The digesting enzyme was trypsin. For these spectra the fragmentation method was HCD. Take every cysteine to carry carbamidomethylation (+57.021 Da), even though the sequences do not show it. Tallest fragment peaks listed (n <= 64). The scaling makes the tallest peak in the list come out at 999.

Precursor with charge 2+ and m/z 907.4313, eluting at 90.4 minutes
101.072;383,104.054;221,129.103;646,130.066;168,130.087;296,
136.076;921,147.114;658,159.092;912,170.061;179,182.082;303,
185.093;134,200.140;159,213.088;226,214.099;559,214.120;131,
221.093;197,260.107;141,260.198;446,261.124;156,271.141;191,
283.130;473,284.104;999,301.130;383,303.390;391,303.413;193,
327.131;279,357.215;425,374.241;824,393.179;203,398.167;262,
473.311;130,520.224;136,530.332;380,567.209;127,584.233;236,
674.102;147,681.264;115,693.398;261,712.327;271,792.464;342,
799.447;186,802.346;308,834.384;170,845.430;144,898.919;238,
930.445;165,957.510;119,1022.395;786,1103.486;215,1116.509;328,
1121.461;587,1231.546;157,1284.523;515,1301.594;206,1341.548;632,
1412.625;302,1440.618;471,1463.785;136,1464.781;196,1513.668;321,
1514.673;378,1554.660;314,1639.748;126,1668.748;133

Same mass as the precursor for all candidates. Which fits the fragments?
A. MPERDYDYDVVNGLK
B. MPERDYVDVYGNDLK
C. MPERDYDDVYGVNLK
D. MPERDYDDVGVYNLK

The answer is C.

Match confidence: 99%
Annotated peaks: 104.054 M immonium | 129.103 y1-H2O | 130.087 y1-NH3 | 136.076 Y immonium | 147.114 y1 | 214.120 int VN | 221.093 int YG | 260.198 y2 | 271.141 int GVN | 357.215 y3-NH3 | 374.241 y3 | 473.311 y4 | 530.332 y5 | 693.398 y6 | 792.464 y7 | 834.384 b14 2+ | 898.919 precursor-NH3 2+ | 1022.395 b8 | 1121.461 b9 | 1284.523 b10 | 1341.548 b11 | 1412.625 a12 | 1440.618 b12 | 1554.660 b13